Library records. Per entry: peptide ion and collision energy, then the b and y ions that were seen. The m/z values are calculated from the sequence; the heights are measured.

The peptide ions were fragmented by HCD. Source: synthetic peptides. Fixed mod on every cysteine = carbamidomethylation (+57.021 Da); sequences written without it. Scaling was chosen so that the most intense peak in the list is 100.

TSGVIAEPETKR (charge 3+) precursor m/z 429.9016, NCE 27
175.119[6%] = y1 / 189.087[35%] = b2 / 202.634[2%] = y3²⁺ / 246.108[13%] = b3 / 303.214[2%] = y2 /
315.682[68%] = y5²⁺ / 345.177[9%] = b4 / 380.203[6%] = y6²⁺ / 404.262[11%] = y3 / 415.722[26%] = y7²⁺ /
458.261[3%] = b5 / 472.264[69%] = y8²⁺ / 521.798[9%] = y9²⁺ / 529.298[3%] = b6 / 533.304[7%] = y4 /
550.309[53%] = y10²⁺ / 557.293[1%] = b11²⁺ / 593.825[25%] = y11²⁺ / 630.357[100%] = y5 / 658.341[1%] = b7 /
759.400[27%] = y6 / 830.437[46%] = y7 / 943.521[12%] = y8

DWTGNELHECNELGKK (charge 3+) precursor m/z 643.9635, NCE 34
147.113[71%] = y1 / 275.208[16%] = y2 / 302.114[41%] = b2 / 332.229[34%] = y3 / 445.313[16%] = y4 /
557.769[34%] = y9²⁺ / 614.311[19%] = y10²⁺ / 678.832[9%] = y11²⁺ / 688.399[6%] = y6 / 764.365[74%] = y13²⁺ /
814.888[100%] = y14²⁺ / 848.429[28%] = y7 / 977.472[49%] = y8 / 1114.531[48%] = y9 / 1227.615[10%] = y10

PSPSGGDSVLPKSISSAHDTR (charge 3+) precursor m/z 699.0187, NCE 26
185.092[31%] = b2 / 276.167[23%] = y2 / 369.177[1%] = b4 / 528.253[2%] = y4 / 551.286[1%] = y10²⁺ /
598.247[1%] = b7 / 599.290[1%] = y5 / 599.812[13%] = y11²⁺ / 605.309[3%] = b13²⁺ / 656.354[4%] = y12²⁺ /
686.322[4%] = y6 / 749.405[8%] = y14²⁺ / 773.354[6%] = y7 / 784.347[3%] = b9 / 806.918[1%] = y15²⁺ /
835.429[4%] = y16²⁺ / 863.940[11%] = y17²⁺ / 886.438[3%] = y8 / 897.431[5%] = b10 / 907.456[16%] = y18²⁺ /
910.445[16%] = b19²⁺ / 955.982[100%] = y19²⁺ / 973.470[6%] = y9 / 999.498[18%] = y20²⁺ / 1101.565[1%] = y10 /
1198.617[7%] = y11

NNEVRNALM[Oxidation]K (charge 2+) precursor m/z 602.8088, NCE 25
147.113[40%] = y1 / 229.093[28%] = b2 / 294.148[74%] = y2 / 358.136[28%] = b3 / 399.696[13%] = b7²⁺ /
407.232[13%] = y3 / 424.245[11%] = y7²⁺ / 456.238[13%] = b8²⁺ / 457.204[5%] = b4 / 478.269[5%] = y4 /
488.766[11%] = y8²⁺ / 529.756[32%] = b9²⁺ / 545.787[23%] = y9²⁺ / 592.312[7%] = y5 / 613.305[12%] = b5 /
727.348[8%] = b6 / 748.413[19%] = y6 / 798.385[26%] = b7 / 847.482[22%] = y7 / 911.469[100%] = b8 /
976.524[18%] = y8 / 1058.505[51%] = b9

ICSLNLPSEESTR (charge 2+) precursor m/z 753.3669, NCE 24
175.119[1%] = y1 / 274.122[24%] = b2 / 276.167[1%] = y2 / 361.154[12%] = b3 / 363.199[3%] = y3 /
403.188[1%] = y7²⁺ / 459.730[1%] = y8²⁺ / 474.238[4%] = b4 / 492.241[3%] = y4 / 516.751[1%] = y9²⁺ /
573.293[1%] = y10²⁺ / 588.281[14%] = b5 / 616.810[1%] = y11²⁺ / 621.284[1%] = y5 / 696.825[7%] = y12²⁺ /
701.365[18%] = b6 / 708.316[3%] = y6 / 798.418[1%] = b7 / 805.369[100%] = y7 / 885.450[1%] = b8 /
918.453[15%] = y8 / 1014.492[1%] = b9 / 1032.496[22%] = y9 / 1143.535[1%] = b10 / 1145.580[6%] = y10 /
1232.612[26%] = y11 / 1331.615[1%] = b12 / 1392.642[1%] = y12

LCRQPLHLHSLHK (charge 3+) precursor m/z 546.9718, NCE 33
147.113[69%] = y1 / 274.122[5%] = b2 / 279.644[20%] = b4²⁺ / 284.172[45%] = y2 / 311.177[9%] = y5²⁺ /
328.171[29%] = b5²⁺ / 367.719[11%] = y6²⁺ / 384.713[11%] = b6²⁺ / 397.256[11%] = y3 / 430.223[15%] = b3 /
436.248[20%] = y7²⁺ / 453.242[100%] = b7²⁺ / 484.288[27%] = y4 / 509.784[47%] = b8²⁺ / 558.282[43%] = b4 /
578.314[42%] = b9²⁺ / 621.347[67%] = y5 / 621.830[67%] = b10²⁺ / 678.372[45%] = b11²⁺ / 683.397[6%] = y11²⁺ /
734.431[42%] = y6 / 746.901[45%] = b12²⁺ / 763.412[14%] = y12²⁺ / 768.419[91%] = b6 / 871.490[23%] = y7 /
905.477[34%] = b7 / 1018.561[32%] = b8 / 1155.620[5%] = b9 / 1355.736[8%] = b11

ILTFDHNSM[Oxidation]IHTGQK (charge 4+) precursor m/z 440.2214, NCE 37
147.113[68%] = y1 / 227.175[26%] = b2 / 275.171[7%] = y2 / 285.653[7%] = y5²⁺ / 332.193[61%] = y3 /
433.241[100%] = y4 / 459.229[6%] = y8²⁺ / 516.251[6%] = y9²⁺ / 570.299[74%] = y5 / 584.780[32%] = y10²⁺ /
642.294[10%] = y11²⁺ / 683.383[25%] = y6 / 917.451[10%] = y8 / 1031.494[22%] = y9

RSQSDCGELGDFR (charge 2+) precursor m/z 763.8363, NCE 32
175.119[7%] = y1 / 244.140[1%] = b2 / 322.187[100%] = y2 / 372.199[1%] = b3 / 437.214[1%] = y3 /
459.231[1%] = b4 / 477.211[2%] = y8²⁺ / 494.236[1%] = y4 / 574.258[21%] = b5 / 607.320[6%] = y5 /
734.289[2%] = b6 / 791.310[1%] = b7 / 793.384[1%] = y7 / 920.353[9%] = b8 / 953.415[13%] = y8 /
1033.437[3%] = b9 / 1068.442[1%] = y9 / 1090.458[2%] = b10 / 1155.474[1%] = y10 / 1205.485[60%] = b11 /
1283.532[1%] = y11 / 1352.554[2%] = b12 / 1370.564[3%] = y12

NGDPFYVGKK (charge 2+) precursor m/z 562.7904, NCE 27
147.113[5%] = y1 / 172.072[42%] = b2 / 275.208[1%] = y2 / 287.099[41%] = b3 / 332.229[8%] = y3 /
371.218[1%] = y6²⁺ / 384.151[2%] = b4 / 419.745[43%] = y7²⁺ / 431.298[6%] = y4 / 477.258[8%] = y8²⁺ /
505.769[10%] = y9²⁺ / 531.220[1%] = b5 / 594.361[8%] = y5 / 694.283[3%] = b6 / 741.429[6%] = y6 /
793.352[3%] = b7 / 838.482[100%] = y7 / 850.373[1%] = b8 / 953.509[8%] = y8 / 978.468[1%] = b9 /
1010.531[6%] = y9

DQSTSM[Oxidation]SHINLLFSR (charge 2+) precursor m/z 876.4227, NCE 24
175.119[17%] = y1 / 244.093[34%] = b2 / 262.151[37%] = y2 / 331.125[11%] = b3 / 409.219[73%] = y3 /
522.303[52%] = y4 / 635.388[24%] = y5 / 660.840[25%] = y11²⁺ / 711.364[41%] = y12²⁺ / 749.430[77%] = y6 /
754.880[90%] = y13²⁺ / 818.909[100%] = y14²⁺ / 862.515[43%] = y7 / 890.331[31%] = b8 / 999.573[48%] = y8 /
1003.415[46%] = b9 / 1086.605[56%] = y9 / 1117.458[19%] = b10 / 1230.542[25%] = b11 / 1233.641[18%] = y10 /
1320.673[20%] = y11 / 1343.626[34%] = b12 / 1490.694[10%] = b13 / 1508.753[9%] = y13